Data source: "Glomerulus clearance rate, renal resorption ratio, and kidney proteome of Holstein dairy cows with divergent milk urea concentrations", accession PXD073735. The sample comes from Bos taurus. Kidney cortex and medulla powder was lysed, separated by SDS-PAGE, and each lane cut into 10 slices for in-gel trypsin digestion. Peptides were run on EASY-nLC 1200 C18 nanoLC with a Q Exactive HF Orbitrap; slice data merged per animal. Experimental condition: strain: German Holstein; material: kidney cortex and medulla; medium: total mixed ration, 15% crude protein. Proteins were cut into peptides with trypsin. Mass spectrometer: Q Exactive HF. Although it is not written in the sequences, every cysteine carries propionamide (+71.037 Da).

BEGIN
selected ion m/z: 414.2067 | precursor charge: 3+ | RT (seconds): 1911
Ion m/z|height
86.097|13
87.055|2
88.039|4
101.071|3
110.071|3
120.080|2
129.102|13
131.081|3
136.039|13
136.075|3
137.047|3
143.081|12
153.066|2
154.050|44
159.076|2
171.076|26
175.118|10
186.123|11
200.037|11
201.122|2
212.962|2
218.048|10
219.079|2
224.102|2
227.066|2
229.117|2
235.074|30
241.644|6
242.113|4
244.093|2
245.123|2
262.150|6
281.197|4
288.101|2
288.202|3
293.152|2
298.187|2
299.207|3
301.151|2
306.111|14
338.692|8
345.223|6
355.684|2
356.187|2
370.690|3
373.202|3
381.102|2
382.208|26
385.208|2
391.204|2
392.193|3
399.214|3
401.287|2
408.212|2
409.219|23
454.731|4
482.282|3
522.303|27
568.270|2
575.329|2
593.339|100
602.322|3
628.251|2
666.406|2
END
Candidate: AAAAAAQGGGGGEPR
P(correct): 45%
Close rivals: -
Precursor neutral mass: 1239.598 Da
Peak assignments: 101.071 [imm Q]; 143.081 [b2]; 175.118 [y1]; 186.123 [a3]; 356.187 [b5]; 409.219 [b6-H2O]